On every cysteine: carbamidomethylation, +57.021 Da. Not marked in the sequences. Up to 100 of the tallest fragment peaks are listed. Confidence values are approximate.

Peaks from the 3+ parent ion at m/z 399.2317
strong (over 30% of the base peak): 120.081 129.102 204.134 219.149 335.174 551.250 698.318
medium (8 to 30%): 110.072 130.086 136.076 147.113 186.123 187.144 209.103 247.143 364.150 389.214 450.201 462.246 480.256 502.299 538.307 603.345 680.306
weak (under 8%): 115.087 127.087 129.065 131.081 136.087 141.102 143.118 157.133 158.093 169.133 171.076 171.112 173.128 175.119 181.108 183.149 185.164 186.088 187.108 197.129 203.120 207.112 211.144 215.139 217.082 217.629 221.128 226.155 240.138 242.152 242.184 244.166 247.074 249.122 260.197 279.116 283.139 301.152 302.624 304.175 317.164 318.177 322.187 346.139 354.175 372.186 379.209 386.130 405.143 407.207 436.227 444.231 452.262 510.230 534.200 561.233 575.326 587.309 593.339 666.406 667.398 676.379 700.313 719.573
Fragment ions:
m/z 147.113: y1
m/z 204.134: y2
m/z 318.177: y3
m/z 389.214: y4
m/z 502.299: y5
m/z 603.345: y6
m/z 209.103: b2
m/z 322.187: b3
m/z 379.209: b4
m/z 480.256: b5
m/z 593.339: b6
m/z 129.102: y1-H2O
m/z 130.086: y1-NH3
m/z 186.123: y2-H2O
m/z 187.108: y2-NH3
m/z 301.152: y3-NH3
m/z 372.186: y4-NH3
m/z 304.175: b3-H2O
m/z 462.246: b5-H2O
m/z 575.326: b6-H2O
m/z 676.379: b7-H2O
m/z 181.108: a2
m/z 452.262: a5
m/z 110.072: H immonium
Possible sequences:
* HALGTITIANGK [firm]
Theoretical neutral mass: 1194.6721 Da | Error: +1.0 ppm | Matched intensity: 36% | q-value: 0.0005 | Protein: PsbP C-terminal domain-containing protein (LOC100840391, A0A0Q3SFS4) | Location: 250-261 | Order not shown by the fragments: H1-A2

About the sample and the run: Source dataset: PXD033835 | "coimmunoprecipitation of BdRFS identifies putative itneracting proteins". The material is from Brachypodium distachyon. The sample: material: leaf; health: healthy; extract: co-immunoprecipitation eluate, in-gel trypsin digest. Protease for the digest: trypsin. The mass spectrometer used for acquisition was Q Exactive HF. Charge deconvolution was applied to those fragments whose charge was readable.